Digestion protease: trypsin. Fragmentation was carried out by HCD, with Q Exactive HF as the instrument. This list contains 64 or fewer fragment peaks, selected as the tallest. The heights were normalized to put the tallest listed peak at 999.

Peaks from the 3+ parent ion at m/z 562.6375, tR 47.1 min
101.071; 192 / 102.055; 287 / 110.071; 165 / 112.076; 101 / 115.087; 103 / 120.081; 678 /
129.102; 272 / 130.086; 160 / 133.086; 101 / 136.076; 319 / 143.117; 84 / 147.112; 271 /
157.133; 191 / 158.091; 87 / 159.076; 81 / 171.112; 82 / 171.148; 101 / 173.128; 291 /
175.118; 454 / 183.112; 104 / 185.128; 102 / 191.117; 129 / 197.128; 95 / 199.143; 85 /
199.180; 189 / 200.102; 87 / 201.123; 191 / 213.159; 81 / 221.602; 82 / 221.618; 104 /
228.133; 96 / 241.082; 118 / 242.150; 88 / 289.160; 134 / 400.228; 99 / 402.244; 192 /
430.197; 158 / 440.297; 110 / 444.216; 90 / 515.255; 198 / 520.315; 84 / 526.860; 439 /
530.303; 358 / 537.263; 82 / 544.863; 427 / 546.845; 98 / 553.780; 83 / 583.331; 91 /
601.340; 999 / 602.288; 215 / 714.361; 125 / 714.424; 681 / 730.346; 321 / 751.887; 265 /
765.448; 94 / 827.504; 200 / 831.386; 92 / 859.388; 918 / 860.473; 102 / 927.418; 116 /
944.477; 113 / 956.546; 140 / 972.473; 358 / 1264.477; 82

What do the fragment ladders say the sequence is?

The neutral mass of the precursor (m/z 562.6375, 3+) is 1684.891 Da.

y series, reading in from the C-terminus, initial value water plus a proton (19.018):
y1 175.118: +156.100 = R
y2 289.160: +114.042 = N
y3 402.244: +113.084 = L/I
y4 530.303: +128.059 = Q
y5 601.340: +71.037 = A
y6 714.424: +113.084 = L/I
y7 827.504: +113.080 = L/I
y8 956.546: +129.042 = E
Delta (MH+ - last y): 729.35 = an unresolved gap

b ladder (N-terminus first), start = proton (1.007):
b(n) 444.216: +443.209 = an unresolved gap
b(n) 515.255: +71.039 = A
b(n) 602.288: +87.033 = S
b(n) 730.346: +128.058 = Q
b(n) 859.388: +129.042 = E
b(n) 972.473: +113.085 = L/I

Result: (443.209 Da)ASQELLAQLNR, incomplete where a mass is shown. Read L as L or I.

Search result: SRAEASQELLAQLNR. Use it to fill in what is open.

SRAE accounts for the 443.209 gap (calc. 443.213).
Its calculated mass is 1684.886 Da, and the precursor gives 1684.891.

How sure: confident, 99%
Peak labels: 175.118 -> y1, 289.160 -> y2, 402.244 -> y3, 530.303 -> y4, 601.340 -> y5, 714.424 -> y6, 827.504 -> y7, 956.546 -> y8, 158.091 -> b3(2+), 444.216 -> b4, 515.255 -> b5, 602.288 -> b6, 730.346 -> b7, 859.388 -> b8, 430.197 -> b8(2+), 972.473 -> b9, 944.477 -> a9, 157.133 -> int(LA-28), 159.076 -> int(AS), 185.128 -> int(LA), 200.102 -> int(AQ), 228.133 -> int(LN), 242.150 -> int(QL), 101.071 -> immonium Q, 102.055 -> immonium E